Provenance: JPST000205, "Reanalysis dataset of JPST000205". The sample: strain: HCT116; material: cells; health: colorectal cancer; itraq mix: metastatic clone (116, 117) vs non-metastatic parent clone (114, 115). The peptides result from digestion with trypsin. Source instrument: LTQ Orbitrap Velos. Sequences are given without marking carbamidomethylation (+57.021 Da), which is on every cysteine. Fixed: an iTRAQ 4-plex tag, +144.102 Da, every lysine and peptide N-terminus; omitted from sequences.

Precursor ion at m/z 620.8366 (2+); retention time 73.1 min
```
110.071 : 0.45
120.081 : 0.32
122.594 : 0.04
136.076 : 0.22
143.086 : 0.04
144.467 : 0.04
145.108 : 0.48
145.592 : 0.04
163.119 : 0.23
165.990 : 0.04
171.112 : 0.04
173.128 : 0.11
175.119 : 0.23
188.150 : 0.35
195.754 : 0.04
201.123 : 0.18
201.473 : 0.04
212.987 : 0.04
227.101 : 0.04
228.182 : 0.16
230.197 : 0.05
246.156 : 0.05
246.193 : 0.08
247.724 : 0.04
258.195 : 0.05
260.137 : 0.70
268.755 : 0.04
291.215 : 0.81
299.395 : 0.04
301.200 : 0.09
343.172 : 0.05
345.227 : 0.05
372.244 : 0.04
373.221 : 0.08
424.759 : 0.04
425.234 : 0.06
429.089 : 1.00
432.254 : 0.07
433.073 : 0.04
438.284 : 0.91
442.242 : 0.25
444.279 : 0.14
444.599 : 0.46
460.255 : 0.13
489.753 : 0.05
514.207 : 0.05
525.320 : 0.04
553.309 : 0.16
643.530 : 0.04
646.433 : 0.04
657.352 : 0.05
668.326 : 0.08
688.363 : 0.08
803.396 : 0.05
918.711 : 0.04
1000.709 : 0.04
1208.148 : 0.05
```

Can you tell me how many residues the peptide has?
Residues: 8.

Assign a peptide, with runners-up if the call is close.
DLSLDDFK 0.99

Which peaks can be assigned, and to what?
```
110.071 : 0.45 unknown
120.081 : 0.32 imm. F
122.594 : 0.04 unknown
136.076 : 0.22 unknown
143.086 : 0.04 unknown
144.467 : 0.04 unknown
145.108 : 0.48 intact tag
145.592 : 0.04 unknown
163.119 : 0.23 unknown
165.990 : 0.04 unknown
171.112 : 0.04 unknown
173.128 : 0.11 int(LS-CO)
175.119 : 0.23 unknown
188.150 : 0.35 unknown
195.754 : 0.04 unknown
201.123 : 0.18 int(LS)
201.473 : 0.04 unknown
212.987 : 0.04 unknown
227.101 : 0.04 unknown
228.182 : 0.16 unknown
230.197 : 0.05 unknown
246.156 : 0.05 unknown
246.193 : 0.08 unknown
247.724 : 0.04 unknown
258.195 : 0.05 unknown
260.137 : 0.70 b1
268.755 : 0.04 unknown
291.215 : 0.81 y1
299.395 : 0.04 unknown
301.200 : 0.09 unknown
343.172 : 0.05 unknown
345.227 : 0.05 a2
372.244 : 0.04 unknown
373.221 : 0.08 b2
424.759 : 0.04 unknown
425.234 : 0.06 unknown
429.089 : 1.00 unknown
432.254 : 0.07 a3
433.073 : 0.04 unknown
438.284 : 0.91 y2
442.242 : 0.25 b3-H2O
444.279 : 0.14 unknown
444.599 : 0.46 unknown
460.255 : 0.13 b3
489.753 : 0.05 unknown
514.207 : 0.05 unknown
525.320 : 0.04 unknown
553.309 : 0.16 y3
643.530 : 0.04 unknown
646.433 : 0.04 unknown
657.352 : 0.05 unknown
668.326 : 0.08 unknown
688.363 : 0.08 b5
803.396 : 0.05 b6
918.711 : 0.04 unknown
1000.709 : 0.04 unknown
1208.148 : 0.05 unknown
```

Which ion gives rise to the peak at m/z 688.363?
m/z 688.363, ion b5, the first 5 residues (DLSLD), charge 1+.